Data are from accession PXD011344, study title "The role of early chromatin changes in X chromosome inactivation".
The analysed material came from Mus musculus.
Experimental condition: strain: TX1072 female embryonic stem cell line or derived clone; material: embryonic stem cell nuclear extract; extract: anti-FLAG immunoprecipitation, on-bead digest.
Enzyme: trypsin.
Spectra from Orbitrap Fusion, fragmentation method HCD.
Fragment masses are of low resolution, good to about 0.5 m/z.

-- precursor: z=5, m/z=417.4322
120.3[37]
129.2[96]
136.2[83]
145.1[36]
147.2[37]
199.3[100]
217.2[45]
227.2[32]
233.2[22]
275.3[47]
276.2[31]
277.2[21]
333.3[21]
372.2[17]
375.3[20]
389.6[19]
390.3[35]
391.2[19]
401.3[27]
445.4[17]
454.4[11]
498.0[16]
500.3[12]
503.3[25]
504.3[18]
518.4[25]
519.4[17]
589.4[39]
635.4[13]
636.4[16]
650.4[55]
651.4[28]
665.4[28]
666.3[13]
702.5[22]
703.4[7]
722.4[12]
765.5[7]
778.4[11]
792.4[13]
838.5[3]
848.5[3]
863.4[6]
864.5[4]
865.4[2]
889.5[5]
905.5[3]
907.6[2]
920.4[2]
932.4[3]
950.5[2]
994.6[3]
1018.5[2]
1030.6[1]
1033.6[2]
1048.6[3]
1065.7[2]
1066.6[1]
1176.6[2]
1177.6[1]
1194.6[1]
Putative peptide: LIYEEKLEASELFKDKK (99%)
Mods: none
Error: -0.1 ppm
Matched intensity: 54%
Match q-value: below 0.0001
Protein match: Unconventional myosin-Ib (Myo1b, P46735)
Protein positions: 907-923
Organism: Mus musculus
Order taken from the database: Y3-L7, K14-D15
Matched peaks:
147.2  y1
275.3  y2
518.4  y4
665.4  y5
333.3  y5²⁺
778.4  y6
907.6  y7
454.4  y7²⁺
994.6  y8
498.0  y8²⁺
1065.7  y9
1194.6  y10
227.2  b2
445.4  b7²⁺
1018.5  b8
1176.6  b10
129.2  y1-H2O
500.3  y4-H2O
1048.6  y9-NH3
199.3  a2
372.2  b3-H2O or y3-H2O
390.3  y3 or b3
120.3  F immonium
136.2  Y immonium
666.3  y5+i
1177.6  b10+i